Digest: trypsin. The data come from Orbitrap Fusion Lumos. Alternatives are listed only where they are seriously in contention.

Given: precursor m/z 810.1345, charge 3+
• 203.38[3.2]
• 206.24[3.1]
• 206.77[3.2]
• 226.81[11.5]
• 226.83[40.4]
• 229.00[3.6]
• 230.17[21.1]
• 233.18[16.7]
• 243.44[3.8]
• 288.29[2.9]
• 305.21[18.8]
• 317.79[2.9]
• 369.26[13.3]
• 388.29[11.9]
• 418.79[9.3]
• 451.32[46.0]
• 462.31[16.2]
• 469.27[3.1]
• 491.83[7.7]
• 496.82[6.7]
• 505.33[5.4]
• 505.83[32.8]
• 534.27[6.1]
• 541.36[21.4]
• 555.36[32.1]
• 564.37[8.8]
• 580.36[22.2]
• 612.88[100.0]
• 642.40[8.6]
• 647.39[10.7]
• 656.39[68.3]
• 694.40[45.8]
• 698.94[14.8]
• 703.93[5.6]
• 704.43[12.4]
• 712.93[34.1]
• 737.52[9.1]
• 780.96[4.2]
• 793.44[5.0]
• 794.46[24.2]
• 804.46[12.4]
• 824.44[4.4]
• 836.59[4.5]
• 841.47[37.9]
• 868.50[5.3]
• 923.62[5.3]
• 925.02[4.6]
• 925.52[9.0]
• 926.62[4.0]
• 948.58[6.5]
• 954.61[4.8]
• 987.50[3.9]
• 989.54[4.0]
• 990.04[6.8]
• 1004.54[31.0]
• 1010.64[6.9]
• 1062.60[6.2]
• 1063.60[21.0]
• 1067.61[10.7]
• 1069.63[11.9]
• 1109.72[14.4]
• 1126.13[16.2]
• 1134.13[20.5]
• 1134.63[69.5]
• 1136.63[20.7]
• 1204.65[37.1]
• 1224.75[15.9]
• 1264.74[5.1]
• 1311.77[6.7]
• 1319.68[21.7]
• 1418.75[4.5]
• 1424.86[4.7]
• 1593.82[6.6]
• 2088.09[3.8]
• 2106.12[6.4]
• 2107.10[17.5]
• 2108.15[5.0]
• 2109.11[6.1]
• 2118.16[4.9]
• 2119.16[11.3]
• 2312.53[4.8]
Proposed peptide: [TMTpro]-K[TMTpro]VSSVN[Deamidated]SIYFNEK[TMTpro]
Est. probability: 0.99
Precursor error: -0.6 ppm
Share of listed intensity explained: 60%
Backbone bonds with an ion: 12 of 12
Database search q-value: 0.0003
Organism: Bdellovibrio bacteriovorus
Order taken from the database: none
Fragment matches:
m/z 451.32: y1
m/z 580.36: y2
m/z 694.40: y3
m/z 841.47: y4
m/z 1004.54: y5
m/z 1204.65: y7
m/z 1319.68: y8
m/z 1418.75: y9
m/z 737.52: b1
m/z 369.26: b1^2
m/z 836.59: b2
m/z 418.79: b2^2
m/z 923.62: b3
m/z 462.31: b3^2
m/z 1010.64: b4
m/z 505.83: b4^2
m/z 1109.72: b5
m/z 555.36: b5^2
m/z 1224.75: b6
m/z 612.88: b6^2
m/z 1311.77: b7
m/z 656.39: b7^2
m/z 1424.86: b8
m/z 712.93: b8^2
m/z 794.46: b9^2
m/z 925.02: b11^2
m/z 989.54: b12^2
m/z 824.44: y4-NH3
m/z 987.50: y5-NH3
m/z 496.82: b4-H2O^2
m/z 647.39: b7-H2O^2
m/z 703.93: b8-H2O^2
m/z 804.46: precursor-NH3^3
m/z 305.21: cleaved tag
m/z 925.52: b11^2 M+1
m/z 990.04: b12^2 M+1